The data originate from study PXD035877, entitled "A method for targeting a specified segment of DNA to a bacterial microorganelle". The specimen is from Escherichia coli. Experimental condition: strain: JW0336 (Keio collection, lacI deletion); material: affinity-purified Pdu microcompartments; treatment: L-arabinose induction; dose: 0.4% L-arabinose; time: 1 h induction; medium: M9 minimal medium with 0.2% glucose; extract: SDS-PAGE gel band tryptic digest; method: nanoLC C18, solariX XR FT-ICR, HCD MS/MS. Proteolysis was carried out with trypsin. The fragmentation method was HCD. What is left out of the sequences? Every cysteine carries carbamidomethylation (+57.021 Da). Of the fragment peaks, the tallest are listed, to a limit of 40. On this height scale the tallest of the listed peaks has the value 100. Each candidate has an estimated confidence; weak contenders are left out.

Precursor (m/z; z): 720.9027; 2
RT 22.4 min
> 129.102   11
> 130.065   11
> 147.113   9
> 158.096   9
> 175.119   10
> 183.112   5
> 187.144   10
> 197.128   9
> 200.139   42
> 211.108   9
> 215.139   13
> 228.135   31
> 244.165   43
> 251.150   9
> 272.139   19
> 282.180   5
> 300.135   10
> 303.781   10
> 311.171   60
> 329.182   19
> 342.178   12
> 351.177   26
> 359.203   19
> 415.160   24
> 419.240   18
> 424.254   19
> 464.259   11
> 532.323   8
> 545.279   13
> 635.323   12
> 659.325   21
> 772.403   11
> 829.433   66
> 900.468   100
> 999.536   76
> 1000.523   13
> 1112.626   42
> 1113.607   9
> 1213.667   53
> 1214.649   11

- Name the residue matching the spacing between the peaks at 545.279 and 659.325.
  Difference 114.046, in line with asparagine (N) (residue mass 114.043).

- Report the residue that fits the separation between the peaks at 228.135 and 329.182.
  Difference 101.047, in line with threonine (T) (residue mass 101.048).

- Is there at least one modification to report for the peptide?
  None.

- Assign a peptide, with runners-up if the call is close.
  NLTLVAGINWPSR
Certainty: firm, 99%

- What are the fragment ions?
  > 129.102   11 n/a
> 130.065   11 n/a
> 147.113   9 n/a
> 158.096   9 n/a
> 175.119   10 y1
> 183.112   5 n/a
> 187.144   10 internal LT-CO
> 197.128   9 internal LT-H2O
> 200.139   42 a2
> 211.108   9 b2-NH3
> 215.139   13 internal LT
> 228.135   31 b2
> 244.165   43 n/a
> 251.150   9 n/a
> 272.139   19 n/a
> 282.180   5 n/a
> 300.135   10 n/a
> 303.781   10 n/a
> 311.171   60 b3-H2O
> 329.182   19 b3
> 342.178   12 y3-NH3
> 351.177   26 n/a
> 359.203   19 y3
> 415.160   24 n/a
> 419.240   18 n/a
> 424.254   19 b4-H2O
> 464.259   11 n/a
> 532.323   8 n/a
> 545.279   13 y4
> 635.323   12 n/a
> 659.325   21 y5
> 772.403   11 y6
> 829.433   66 y7
> 900.468   100 y8
> 999.536   76 y9
> 1000.523   13 n/a
> 1112.626   42 y10
> 1113.607   9 n/a
> 1213.667   53 y11
> 1214.649   11 n/a

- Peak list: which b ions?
  b2 and b3.

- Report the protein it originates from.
  Glutaredoxin 2 (grxB, P0AC61), residues 181 to 193.

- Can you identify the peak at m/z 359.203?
  What appears at m/z 359.203 is y3, namely the last 3 residues (PSR), charge 1+.